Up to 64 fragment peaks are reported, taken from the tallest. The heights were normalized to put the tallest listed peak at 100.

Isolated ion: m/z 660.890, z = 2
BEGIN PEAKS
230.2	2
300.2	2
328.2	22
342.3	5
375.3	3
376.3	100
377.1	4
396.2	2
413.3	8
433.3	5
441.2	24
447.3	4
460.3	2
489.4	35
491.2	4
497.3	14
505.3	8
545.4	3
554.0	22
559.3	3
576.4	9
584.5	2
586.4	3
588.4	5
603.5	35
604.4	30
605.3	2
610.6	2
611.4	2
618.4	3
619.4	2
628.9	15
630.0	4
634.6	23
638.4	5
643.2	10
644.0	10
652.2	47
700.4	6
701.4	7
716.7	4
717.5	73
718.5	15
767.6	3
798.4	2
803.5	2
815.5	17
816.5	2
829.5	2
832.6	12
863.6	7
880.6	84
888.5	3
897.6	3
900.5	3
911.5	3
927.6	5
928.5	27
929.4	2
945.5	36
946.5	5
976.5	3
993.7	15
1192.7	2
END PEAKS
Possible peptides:
- VDILYNNIK[TMT6plex], probability 99%
Modified residues: a TMT 6/10/11-plex tag on K9
Formula: C58[13C]4H102N13[15N]O17
Calculated monoisotopic mass: 1319.7652 Da
Matched intensity: 74%
Cleavages seen: 7 of 8
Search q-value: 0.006
Protein: FACT complex subunit SPT16 (SUPT16H, Q9Y5B9)
Residues: 697-705
Measured neutral mass: 1319.765 Da
Order not shown by the fragments: V1-D2
Peak labels:
BEGIN PEAKS
230.2	2 "?"
300.2	2 "a3+"
328.2	22 "b3+"
342.3	5 "?"
375.3	3 "?"
376.3	100 "y1+"
377.1	4 "?"
396.2	2 "?"
413.3	8 "a4+"
433.3	5 "?"
441.2	24 "b4+"
447.3	4 "?"
460.3	2 "?"
489.4	35 "y2+"
491.2	4 "?"
497.3	14 "y6++"
505.3	8 "?"
545.4	3 "?"
554.0	22 "y7++"
559.3	3 "?"
576.4	9 "a5+"
584.5	2 "?"
586.4	3 "?"
588.4	5 "?"
603.5	35 "y3+"
604.4	30 "?"
605.3	2 "?"
610.6	2 "?"
611.4	2 "?"
618.4	3 "?"
619.4	2 "?"
628.9	15 "?"
630.0	4 "?"
634.6	23 "?"
638.4	5 "?"
643.2	10 "?"
644.0	10 "?"
652.2	47 "precursor-H2O++"
700.4	6 "?"
701.4	7 "b6-NH3+"
716.7	4 "?"
717.5	73 "y4+"
718.5	15 "?"
767.6	3 "?"
798.4	2 "?"
803.5	2 "?"
815.5	17 "b7-NH3+"
816.5	2 "b7-NH3+ isotope"
829.5	2 "?"
832.6	12 "b7+"
863.6	7 "y5-NH3+"
880.6	84 "y5+"
888.5	3 "?"
897.6	3 "?"
900.5	3 "?"
911.5	3 "?"
927.6	5 "b8-H2O+"
928.5	27 "b8-NH3+"
929.4	2 "b8-NH3+ isotope"
945.5	36 "b8+"
946.5	5 "b8+ isotope"
976.5	3 "y6-NH3+"
993.7	15 "y6+"
1192.7	2 "?"
END PEAKS

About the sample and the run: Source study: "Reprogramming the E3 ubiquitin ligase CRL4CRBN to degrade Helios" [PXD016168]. The biological source of the sample is Homo sapiens. Sample conditions: run type: fraction series; strain: Jurkat; material: cells; health: T-cell acute lymphoblastic leukemia cell line; time: 4 hours; tmt channels: vehicle (DMSO) x3, ALV1 1 µM, ALV2 1 µM; fraction: 10. Cleaved with trypsin. The mass spectrometer used was Orbitrap Fusion Lumos, with CID as the fragmentation method. Fragment masses are of low resolution, good to about 0.5 m/z.